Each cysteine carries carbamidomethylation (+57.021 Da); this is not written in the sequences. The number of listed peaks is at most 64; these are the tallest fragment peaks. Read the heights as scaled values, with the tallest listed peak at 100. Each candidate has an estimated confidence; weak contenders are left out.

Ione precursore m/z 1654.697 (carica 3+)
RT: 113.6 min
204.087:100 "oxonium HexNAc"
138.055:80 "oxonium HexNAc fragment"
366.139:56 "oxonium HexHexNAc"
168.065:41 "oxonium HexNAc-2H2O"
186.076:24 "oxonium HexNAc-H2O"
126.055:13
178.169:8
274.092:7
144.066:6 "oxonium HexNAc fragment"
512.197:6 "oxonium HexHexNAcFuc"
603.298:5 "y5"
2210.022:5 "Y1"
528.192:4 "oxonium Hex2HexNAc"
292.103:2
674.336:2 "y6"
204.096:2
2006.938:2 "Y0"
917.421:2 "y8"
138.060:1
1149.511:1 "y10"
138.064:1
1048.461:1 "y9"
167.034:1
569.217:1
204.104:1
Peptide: AVISMLNETMNEAPEETK, glycosylated (about 2953 Da of glycan, composition uncertain), taking the precursor as the M+2 isotope peak, probability 0.90

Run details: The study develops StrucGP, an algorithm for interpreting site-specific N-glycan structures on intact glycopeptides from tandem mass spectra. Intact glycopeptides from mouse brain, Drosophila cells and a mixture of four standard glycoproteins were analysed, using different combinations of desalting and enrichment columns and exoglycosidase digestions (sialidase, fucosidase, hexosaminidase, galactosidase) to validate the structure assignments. Recorded for this sample: organism: Mus musculus; material: brain; treatment: untreated; extract: C18 desalting, MAX then HILIC glycopeptide enrichment. Proteins were subjected to digestion with trypsin. Mass spectrometer: Orbitrap Fusion Lumos. Fragmentation method: HCD.